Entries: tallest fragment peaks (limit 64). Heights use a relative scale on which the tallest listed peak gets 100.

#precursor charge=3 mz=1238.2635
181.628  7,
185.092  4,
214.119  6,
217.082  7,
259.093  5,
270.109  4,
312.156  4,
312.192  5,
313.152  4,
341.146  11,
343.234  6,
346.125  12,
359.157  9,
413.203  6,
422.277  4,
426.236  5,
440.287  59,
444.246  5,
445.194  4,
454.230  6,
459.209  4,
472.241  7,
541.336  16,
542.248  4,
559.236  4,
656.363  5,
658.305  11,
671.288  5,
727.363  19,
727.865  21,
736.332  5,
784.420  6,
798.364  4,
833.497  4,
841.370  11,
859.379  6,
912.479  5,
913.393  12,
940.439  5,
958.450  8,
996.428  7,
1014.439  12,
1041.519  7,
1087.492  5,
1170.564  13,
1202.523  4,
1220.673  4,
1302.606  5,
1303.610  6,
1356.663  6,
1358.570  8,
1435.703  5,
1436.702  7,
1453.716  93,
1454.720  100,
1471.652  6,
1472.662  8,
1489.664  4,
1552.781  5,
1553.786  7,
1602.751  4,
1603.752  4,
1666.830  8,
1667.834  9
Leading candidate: EGTAISDNAVEDSSIISEEVNVPSVEEQQDTPPVK
Chance of being right: 0.99
PTMs: none | Theoretical neutral mass: 3711.7487 Da | Share of listed intensity explained: 85% | From protein: Aspartyl/asparaginyl beta-hydroxylase (Asph, A0A8C2MVD9) | Location: 278-312 | Stretches of unproven order: E1-A4, S6-A9, S13-I15, S17-V20, S24-V25, P33-K35
Peak annotations:
181.628  7 (unassigned),
185.092  4 (int(PS)),
214.119  6 (int(VN)),
217.082  7 (int(SE)),
259.093  5 (int(EE)),
270.109  4 (b3-H2O+),
312.156  4 (unassigned),
312.192  5 (unassigned),
313.152  4 (unassigned),
341.146  11 (b4-H2O+),
343.234  6 (y3+),
346.125  12 (int(SEE)),
359.157  9 (b4+),
413.203  6 (int(PSVE)),
422.277  4 (y4-H2O+),
426.236  5 (unassigned),
440.287  59 (y4+),
444.246  5 (a5+),
445.194  4 (int(SEEV)),
454.230  6 (b5-H2O+),
459.209  4 (int(ISEE)),
472.241  7 (b5+),
541.336  16 (y5+),
542.248  4 (int(PSVEE)),
559.236  4 (unassigned),
656.363  5 (y6+),
658.305  11 (unassigned),
671.288  5 (unassigned),
727.363  19 (y13++),
727.865  21 (y13++ M+1),
736.332  5 (unassigned),
784.420  6 (y7+),
798.364  4 (unassigned),
833.497  4 (unassigned),
841.370  11 (b9-H2O+),
859.379  6 (b9+),
912.479  5 (y8+),
913.393  12 (unassigned),
940.439  5 (b10-H2O+),
958.450  8 (b10+),
996.428  7 (unassigned),
1014.439  12 (unassigned),
1041.519  7 (y9+),
1087.492  5 (b11+),
1170.564  13 (y10+),
1202.523  4 (b12+),
1220.673  4 (unassigned),
1302.606  5 (unassigned),
1303.610  6 (unassigned),
1356.663  6 (y12+),
1358.570  8 (b14-H2O+),
1435.703  5 (y13-H2O+),
1436.702  7 (y13-NH3+),
1453.716  93 (y13+),
1454.720  100 (y13+ M+1),
1471.652  6 (b15-H2O+),
1472.662  8 (b15-H2O+ M+1),
1489.664  4 (b15+),
1552.781  5 (y14+),
1553.786  7 (y14+ M+1),
1602.751  4 (b16+),
1603.752  4 (b16+ M+1),
1666.830  8 (y15+),
1667.834  9 (y15+ M+1)

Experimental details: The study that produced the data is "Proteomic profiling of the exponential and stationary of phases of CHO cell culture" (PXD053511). This one is from Cricetulus griseus. A non-antibody-producing CHO-K1GS cell line was grown in shake flasks to compare the proteome of exponential and stationary growth phases. Cells were harvested at 96 h (exponential, n = 4 flasks) and at 168 h (stationary, n = 4 flasks) after seeding. Conditions of this sample: strain: CHO-K1GS (non-antibody producing); material: cell pellet; medium: CD FortiCHO with 4 mM L-glutamine; treatment: cycloheximide before harvest; dose: 100 µg/ml for 5 min; time: 96 h (exponential phase). The protein sample was treated with trypsin for digestion. Fragmentation by HCD; spectra measured on Orbitrap Eclipse.